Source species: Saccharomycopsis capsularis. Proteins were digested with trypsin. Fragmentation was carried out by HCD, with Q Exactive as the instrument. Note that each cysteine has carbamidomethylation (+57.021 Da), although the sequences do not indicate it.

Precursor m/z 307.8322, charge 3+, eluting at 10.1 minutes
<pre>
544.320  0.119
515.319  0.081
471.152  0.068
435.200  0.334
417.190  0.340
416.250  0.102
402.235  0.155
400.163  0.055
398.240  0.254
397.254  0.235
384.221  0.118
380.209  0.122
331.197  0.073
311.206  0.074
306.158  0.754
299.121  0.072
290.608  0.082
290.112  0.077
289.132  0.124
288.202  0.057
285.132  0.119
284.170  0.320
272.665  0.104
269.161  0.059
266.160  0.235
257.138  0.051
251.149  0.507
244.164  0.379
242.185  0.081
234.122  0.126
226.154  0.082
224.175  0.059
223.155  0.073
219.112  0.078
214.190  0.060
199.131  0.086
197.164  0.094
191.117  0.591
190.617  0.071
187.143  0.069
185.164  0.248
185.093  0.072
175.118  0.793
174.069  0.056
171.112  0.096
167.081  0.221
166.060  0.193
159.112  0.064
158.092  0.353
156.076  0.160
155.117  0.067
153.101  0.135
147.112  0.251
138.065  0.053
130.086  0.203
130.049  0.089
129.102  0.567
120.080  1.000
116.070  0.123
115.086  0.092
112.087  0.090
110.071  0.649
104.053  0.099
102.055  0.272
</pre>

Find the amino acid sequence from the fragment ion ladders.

With a charge of 3+, the precursor at m/z 307.8322 amounts to 920.475 Da as a neutral molecule.

The y ladder begins at 19.018 (water plus a proton) and is read from the C-terminus:
y1 175.118: +156.100 = R
y2 306.158: +131.040 = M
y3 435.200: +129.042 = E
MH+ - last y ion: 486.28 = a gap (residues unknown)

In the b series, reading runs from the N-terminus and begins at a proton (1.007):
b2 242.185: +241.178 = a gap (could be K + L/I, in either order)
b4 416.250: +174.065 = a gap consistent with S + S

The complement of y 435.200 lies 71.04 from b 416.250: A

Together the steps give (241.178 Da)(174.065 Da)AEMR, with each open stretch written as its mass.

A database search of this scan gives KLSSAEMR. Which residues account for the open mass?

Gap 241.178 -> KL (241.179)
Gap 174.065 -> SS (174.064)
Peptide mass: 920.475 Da (calculated).

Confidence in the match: 99%
Peak labels: 102.055 = imm. E, 104.053 = imm. M, 112.087 = imm. R-NH3, 158.092 = y1-NH3, 175.118 = y1, 214.190 = a2, 224.175 = b2-H2O, 242.185 = b2, 289.132 = y2-NH3, 306.158 = y2, 311.206 = b3-H2O, 398.240 = b4-H2O, 416.250 = b4, 417.190 = y3-H2O, 435.200 = y3